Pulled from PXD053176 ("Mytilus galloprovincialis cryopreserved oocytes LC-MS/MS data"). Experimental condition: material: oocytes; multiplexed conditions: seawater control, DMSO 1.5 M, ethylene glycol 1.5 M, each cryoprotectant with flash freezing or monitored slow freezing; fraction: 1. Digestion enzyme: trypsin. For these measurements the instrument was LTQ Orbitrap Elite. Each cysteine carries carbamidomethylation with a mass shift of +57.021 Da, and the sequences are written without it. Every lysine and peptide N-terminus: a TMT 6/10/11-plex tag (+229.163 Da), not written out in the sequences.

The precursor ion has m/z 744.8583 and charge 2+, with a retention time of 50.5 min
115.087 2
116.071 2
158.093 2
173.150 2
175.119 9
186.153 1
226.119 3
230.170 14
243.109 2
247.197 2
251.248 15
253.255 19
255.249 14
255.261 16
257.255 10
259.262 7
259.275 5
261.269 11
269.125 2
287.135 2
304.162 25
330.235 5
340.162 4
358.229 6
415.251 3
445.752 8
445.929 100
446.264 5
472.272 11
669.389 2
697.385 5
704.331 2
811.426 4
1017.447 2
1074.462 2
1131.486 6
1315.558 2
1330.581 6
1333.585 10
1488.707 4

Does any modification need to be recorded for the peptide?
Nope.

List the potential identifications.
QGGPQNQMDER (0.99)

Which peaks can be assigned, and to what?
175.119 is y(1) | 304.162 is y(2) | 1017.447 is y(8) | 1074.462 is y(9) | 1131.486 is y(10) | 358.229 is b(1) | 415.251 is b(2) | 472.272 is b(3) | 697.385 is b(5) | 811.426 is b(6) | 158.093 is y(1)-NH3 | 287.135 is y(2)-NH3 | 330.235 is a(1) | 669.389 is a(5) | 1488.707 is p | 340.162 is PQN internal | 230.170 is intact tag